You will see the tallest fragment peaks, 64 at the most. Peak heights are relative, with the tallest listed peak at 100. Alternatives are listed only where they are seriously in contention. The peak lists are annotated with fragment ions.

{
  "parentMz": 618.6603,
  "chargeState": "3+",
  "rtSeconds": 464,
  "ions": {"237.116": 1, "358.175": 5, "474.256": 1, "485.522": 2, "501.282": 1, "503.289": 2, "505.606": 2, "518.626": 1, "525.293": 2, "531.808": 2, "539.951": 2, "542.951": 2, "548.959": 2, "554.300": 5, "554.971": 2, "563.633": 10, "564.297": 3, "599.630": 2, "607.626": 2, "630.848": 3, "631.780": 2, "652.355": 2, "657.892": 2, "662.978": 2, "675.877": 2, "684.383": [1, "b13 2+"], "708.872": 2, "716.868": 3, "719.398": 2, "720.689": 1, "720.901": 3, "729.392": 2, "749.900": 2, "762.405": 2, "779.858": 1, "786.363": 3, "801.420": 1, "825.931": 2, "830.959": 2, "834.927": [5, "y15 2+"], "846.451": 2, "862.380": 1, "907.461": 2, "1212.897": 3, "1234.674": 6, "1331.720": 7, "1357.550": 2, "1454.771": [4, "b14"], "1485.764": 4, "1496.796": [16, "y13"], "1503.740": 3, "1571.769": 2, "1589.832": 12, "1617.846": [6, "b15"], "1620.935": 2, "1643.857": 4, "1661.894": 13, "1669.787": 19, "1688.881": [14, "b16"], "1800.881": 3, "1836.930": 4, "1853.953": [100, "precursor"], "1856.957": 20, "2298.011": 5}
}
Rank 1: GKGDPKKPRGKMSSYAF
Confidence: good
Mods: none | Formula: C82H132N24O23S | Precursor mass error: -1.5 ppm | Share of listed intensity explained: 42% | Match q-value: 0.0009

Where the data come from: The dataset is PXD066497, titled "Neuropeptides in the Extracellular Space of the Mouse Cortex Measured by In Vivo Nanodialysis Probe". The sample comes from Mus musculus. Was there a digestion step? No, the peptides were measured without protease treatment. Instrument of acquisition: timsTOF Pro.